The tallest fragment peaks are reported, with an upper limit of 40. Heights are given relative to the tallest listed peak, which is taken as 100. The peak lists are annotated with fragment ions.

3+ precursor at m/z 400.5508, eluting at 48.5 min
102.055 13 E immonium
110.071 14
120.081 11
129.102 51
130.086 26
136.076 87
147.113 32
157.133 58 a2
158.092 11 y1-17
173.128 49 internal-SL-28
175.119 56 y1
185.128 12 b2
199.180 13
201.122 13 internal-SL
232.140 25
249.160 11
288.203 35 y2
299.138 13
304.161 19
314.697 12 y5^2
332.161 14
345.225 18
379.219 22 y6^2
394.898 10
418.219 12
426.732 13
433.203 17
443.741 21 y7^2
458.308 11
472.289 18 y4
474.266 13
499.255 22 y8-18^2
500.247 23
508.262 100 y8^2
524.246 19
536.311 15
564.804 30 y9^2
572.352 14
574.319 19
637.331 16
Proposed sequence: ALEEERPSLR
ID confidence: firm
Mods: none
Formula: C50H86N16O18
Calculated mass: 1198.6306 Da
Bonds covered: 8 of 9
Taxon: Mus musculus

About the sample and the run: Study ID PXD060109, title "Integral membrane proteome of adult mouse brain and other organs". The sample is from Mus musculus. Recorded for this sample: genotype: wild type; material: lung; extract: integral membrane fraction (carbonate-extracted); time: adult. The protein sample was treated with trypsin for digestion.